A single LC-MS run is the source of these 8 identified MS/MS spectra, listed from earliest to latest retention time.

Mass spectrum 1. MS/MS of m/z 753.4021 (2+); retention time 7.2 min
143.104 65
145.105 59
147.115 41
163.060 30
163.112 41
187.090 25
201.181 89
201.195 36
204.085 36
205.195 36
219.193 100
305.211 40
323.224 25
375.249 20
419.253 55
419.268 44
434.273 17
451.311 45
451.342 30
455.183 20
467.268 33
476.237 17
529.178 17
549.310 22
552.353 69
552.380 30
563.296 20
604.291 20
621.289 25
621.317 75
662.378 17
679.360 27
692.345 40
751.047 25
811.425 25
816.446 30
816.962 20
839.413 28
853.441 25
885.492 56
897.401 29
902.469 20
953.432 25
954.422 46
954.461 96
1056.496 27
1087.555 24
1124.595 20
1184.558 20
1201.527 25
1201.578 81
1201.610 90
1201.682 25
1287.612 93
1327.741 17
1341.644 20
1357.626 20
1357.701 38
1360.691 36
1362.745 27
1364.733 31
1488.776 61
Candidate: [iTRAQ8plex]-NSDAFDTK[iTRAQ8plex], 99%
Precursor error: -5.7 ppm | Measured neutral mass: 1504.790 Da | Stretches of unproven order: S2-D3
Ion assignments:
m/z 305.211: tag ion
m/z 419.253: b1
m/z 451.311: y1
m/z 552.353: y2
m/z 604.291: b3-17
m/z 621.317: b3
m/z 692.345: b4
m/z 839.413: b5
m/z 885.492: y5
m/z 954.422: b6
m/z 1087.555: y7

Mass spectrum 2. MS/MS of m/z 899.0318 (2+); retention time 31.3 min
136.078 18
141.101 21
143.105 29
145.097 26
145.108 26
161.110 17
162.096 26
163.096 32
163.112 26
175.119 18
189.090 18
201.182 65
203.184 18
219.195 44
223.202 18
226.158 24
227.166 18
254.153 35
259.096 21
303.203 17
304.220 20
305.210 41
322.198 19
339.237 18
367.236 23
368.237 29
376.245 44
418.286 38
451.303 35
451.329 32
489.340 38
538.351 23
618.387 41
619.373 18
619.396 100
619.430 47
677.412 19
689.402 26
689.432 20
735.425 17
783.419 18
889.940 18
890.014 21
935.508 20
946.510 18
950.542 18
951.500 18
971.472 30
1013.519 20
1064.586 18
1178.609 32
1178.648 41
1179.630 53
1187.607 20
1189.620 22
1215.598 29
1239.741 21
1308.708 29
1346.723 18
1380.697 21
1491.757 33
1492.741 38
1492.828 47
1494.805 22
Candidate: [iTRAQ8plex]-ALEAFNLDPAK[iTRAQ8plex], 99%
Precursor error: +10.9 ppm | Measured neutral mass: 1796.049 Da | Stretches of unproven order: F5-N6, L7-D8, P9-A10
Ion assignments:
m/z 305.210: tag ion
m/z 376.245: b1
m/z 489.340: b2
m/z 618.387: b3
m/z 619.396: y3
m/z 689.402: b4
m/z 890.014: precursor-18^2+
m/z 950.542: b6
m/z 1178.648: b8
m/z 1308.708: y9
m/z 1346.723: b10

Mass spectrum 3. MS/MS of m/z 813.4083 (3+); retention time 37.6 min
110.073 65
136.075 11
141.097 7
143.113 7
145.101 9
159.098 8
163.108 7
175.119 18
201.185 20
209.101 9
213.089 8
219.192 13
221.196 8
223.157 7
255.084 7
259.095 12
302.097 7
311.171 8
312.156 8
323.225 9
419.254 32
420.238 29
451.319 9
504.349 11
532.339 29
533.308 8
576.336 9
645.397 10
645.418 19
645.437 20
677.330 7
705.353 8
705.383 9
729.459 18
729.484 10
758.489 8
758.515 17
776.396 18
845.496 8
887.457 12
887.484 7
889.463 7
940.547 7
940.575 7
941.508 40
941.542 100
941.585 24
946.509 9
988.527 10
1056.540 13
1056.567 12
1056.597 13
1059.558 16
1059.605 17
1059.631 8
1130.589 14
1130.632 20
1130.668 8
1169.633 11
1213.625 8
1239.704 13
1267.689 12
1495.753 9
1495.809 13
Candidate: [iTRAQ8plex]-DGVEALGSMGNDTPLAVMSNR, 90%
Precursor error: +6.0 ppm | Measured neutral mass: 2437.203 Da | Stretches of unproven order: G2-V3, L6-G7, S8-D12, P14-L15, A16-N20
Ion assignments:
m/z 175.119: y1
m/z 420.238: b1
m/z 576.336: b3
m/z 677.330: y6
m/z 705.383: b4
m/z 776.396: b5
m/z 887.484: y8
m/z 946.509: b7
m/z 988.527: y9

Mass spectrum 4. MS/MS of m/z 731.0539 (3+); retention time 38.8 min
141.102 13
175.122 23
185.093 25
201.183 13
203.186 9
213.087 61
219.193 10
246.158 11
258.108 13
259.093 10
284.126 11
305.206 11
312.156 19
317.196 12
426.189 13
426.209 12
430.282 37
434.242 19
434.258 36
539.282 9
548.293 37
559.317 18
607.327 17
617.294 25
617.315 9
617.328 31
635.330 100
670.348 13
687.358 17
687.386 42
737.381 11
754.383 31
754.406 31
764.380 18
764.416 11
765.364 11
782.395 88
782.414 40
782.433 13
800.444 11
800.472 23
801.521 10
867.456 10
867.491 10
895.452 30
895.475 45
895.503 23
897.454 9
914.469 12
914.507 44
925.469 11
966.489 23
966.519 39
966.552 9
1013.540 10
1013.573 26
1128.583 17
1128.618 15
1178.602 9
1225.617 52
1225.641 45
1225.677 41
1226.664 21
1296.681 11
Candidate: [iTRAQ8plex]-ENSFLAPDVNLQELAAR, 99%
Precursor error: -8.6 ppm | Measured neutral mass: 2190.140 Da | Stretches of unproven order: none
Ion assignments:
m/z 175.122: y1
m/z 185.093: int PD-28
m/z 213.087: int PD
m/z 246.158: y2
m/z 258.108: int QE
m/z 284.126: int APD
m/z 312.156: int PDV
m/z 317.196: y3
m/z 430.282: y4
m/z 434.258: b1
m/z 539.282: int PDVNL
m/z 548.293: b2
m/z 559.317: y5
m/z 607.327: a3
m/z 617.315: b3-18
m/z 635.330: b3
m/z 670.348: y6-17
m/z 687.386: y6
m/z 754.406: a4
m/z 764.380: b4-18
m/z 765.364: b4-17
m/z 782.395: b4
m/z 800.472: y7
m/z 867.491: a5
m/z 895.475: b5
m/z 914.507: y8
m/z 966.519: b6
m/z 1013.573: y9
m/z 1128.618: y10
m/z 1178.602: b8
m/z 1225.641: y11
m/z 1296.681: y12

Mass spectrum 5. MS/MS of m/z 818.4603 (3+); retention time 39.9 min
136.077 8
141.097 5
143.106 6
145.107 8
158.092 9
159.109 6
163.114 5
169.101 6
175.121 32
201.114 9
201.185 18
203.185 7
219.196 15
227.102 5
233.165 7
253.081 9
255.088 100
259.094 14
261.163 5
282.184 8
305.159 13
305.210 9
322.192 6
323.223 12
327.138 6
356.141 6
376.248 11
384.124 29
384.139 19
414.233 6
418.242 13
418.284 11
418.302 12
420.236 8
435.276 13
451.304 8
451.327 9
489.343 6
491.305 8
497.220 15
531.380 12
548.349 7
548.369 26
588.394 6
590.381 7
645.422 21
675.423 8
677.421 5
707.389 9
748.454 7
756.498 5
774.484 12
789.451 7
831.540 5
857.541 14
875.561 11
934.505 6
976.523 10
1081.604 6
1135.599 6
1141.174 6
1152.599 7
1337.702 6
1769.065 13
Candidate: [iTRAQ8plex]-SVVSAPIASGQAFNIGNYVVR, 90%
Precursor error: +8.5 ppm | Measured neutral mass: 2452.359 Da | Stretches of unproven order: S1-V2, P6-S9, G10-Q11, A12-F13, N14-I15, G16-V20
Ion assignments:
m/z 136.077: immonium Y
m/z 158.092: y1-17
m/z 175.121: y1
m/z 491.305: b2
m/z 590.381: b3
m/z 677.421: b4
m/z 707.389: y6
m/z 748.454: b5
m/z 934.505: y8
m/z 1135.599: y10-17
m/z 1152.599: y10
m/z 1337.702: y12

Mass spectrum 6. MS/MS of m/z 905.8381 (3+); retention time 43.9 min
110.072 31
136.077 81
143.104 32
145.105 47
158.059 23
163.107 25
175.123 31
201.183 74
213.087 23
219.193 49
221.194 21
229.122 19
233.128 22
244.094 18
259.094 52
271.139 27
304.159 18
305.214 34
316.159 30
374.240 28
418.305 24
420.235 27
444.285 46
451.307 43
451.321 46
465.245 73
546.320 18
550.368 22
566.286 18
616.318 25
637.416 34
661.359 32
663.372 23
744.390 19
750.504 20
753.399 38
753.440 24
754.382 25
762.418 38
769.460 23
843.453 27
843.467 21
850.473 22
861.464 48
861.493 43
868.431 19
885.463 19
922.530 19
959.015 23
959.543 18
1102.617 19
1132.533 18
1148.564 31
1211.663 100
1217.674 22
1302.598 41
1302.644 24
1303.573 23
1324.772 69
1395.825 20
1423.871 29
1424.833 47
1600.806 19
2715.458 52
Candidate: [iTRAQ8plex]-C[Carbamidomethyl]PVTVLQDYSEVVNGISVK[iTRAQ8plex], 99%
Precursor error: +5.5 ppm | Protein match: Uncharacterized protein (Ahy_B05g074262, A0A444YYD4) | Taxon: Arachis hypogaea | Measured neutral mass: 2714.492 Da | Stretches of unproven order: P2-V3, L6-Q7, Y9-G15, S17-V18
Ion assignments:
m/z 136.077: immonium Y
m/z 271.139: int VNG
m/z 305.214: tag ion
m/z 451.321: y1
m/z 465.245: b1
m/z 637.416: y3
m/z 661.359: b3
m/z 744.390: b4-18
m/z 750.504: y4
m/z 762.418: b4
m/z 843.467: b5-18
m/z 861.493: b5
m/z 1102.617: b7
m/z 1217.674: b8

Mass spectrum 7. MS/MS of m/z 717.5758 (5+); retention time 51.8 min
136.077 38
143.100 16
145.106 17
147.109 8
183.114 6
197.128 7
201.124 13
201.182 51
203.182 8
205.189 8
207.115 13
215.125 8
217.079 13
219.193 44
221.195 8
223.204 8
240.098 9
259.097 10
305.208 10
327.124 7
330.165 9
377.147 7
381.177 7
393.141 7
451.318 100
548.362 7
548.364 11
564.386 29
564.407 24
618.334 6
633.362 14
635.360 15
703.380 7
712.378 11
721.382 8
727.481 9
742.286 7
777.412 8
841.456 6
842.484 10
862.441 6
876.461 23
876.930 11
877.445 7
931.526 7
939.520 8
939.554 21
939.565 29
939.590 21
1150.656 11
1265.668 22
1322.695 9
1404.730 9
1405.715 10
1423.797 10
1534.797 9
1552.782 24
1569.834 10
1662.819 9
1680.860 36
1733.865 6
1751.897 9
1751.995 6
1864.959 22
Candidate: [iTRAQ8plex]-SK[iTRAQ8plex]DPNDGTEQALLSELSSFNDYLK[iTRAQ8plex], 99%
Precursor error: -11.0 ppm | Measured neutral mass: 3582.843 Da | Stretches of unproven order: S1-D3, P4-N5, L13-N20, D21-Y22
Ion assignments:
m/z 136.077: immonium Y
m/z 201.124: int LS
m/z 217.079: int SE
m/z 330.165: int LSE
m/z 393.141: int NDY
m/z 451.318: y1
m/z 564.407: y2
m/z 633.362: b6^2+
m/z 703.380: b8-18^2+
m/z 712.378: b8^2+
m/z 842.484: y4
m/z 876.461: b11^2+
m/z 939.520: y5-17
m/z 939.565: b3
m/z 1150.656: b5
m/z 1265.668: b6
m/z 1322.695: b7
m/z 1534.797: b9-18
m/z 1552.782: b9
m/z 1662.819: b10-18
m/z 1680.860: b10
m/z 1733.865: b11-18
m/z 1751.897: b11
m/z 1864.959: b12

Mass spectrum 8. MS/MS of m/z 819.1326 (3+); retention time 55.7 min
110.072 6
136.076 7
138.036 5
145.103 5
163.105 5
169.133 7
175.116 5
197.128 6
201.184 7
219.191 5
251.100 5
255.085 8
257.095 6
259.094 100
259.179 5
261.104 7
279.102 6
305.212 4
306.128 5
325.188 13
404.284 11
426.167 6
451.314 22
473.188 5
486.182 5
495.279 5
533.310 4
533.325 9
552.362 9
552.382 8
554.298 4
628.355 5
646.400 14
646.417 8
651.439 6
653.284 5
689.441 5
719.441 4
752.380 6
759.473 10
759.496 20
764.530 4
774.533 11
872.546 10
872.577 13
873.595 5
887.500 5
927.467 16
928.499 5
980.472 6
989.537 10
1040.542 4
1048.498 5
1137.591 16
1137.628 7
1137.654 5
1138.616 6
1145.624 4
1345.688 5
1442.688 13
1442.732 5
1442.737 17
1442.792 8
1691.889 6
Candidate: [iTRAQ8plex]-SLVDVGGGVGAVMNMIVTK[iTRAQ8plex], 90%
Precursor error: -1.6 ppm | Measured neutral mass: 2454.376 Da | Stretches of unproven order: S1-G8, V9-G10, A11-M15
Ion assignments:
m/z 305.212: tag ion
m/z 451.314: y1
m/z 552.362: y2
m/z 651.439: y3
m/z 764.530: y4
m/z 989.537: b8
m/z 1145.624: b10
m/z 1691.889: b15

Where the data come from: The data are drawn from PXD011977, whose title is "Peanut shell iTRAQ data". The sample was sourced from Arachis hypogaea. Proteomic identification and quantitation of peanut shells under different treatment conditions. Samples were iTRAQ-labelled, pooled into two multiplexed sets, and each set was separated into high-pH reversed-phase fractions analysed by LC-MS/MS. Sample conditions: run type: fraction series; material: shell; extract: high-pH reversed-phase peptide fraction; itraq channels: mixed treatment conditions. enzyme=trypsin. These spectra were measured on TripleTOF 5600.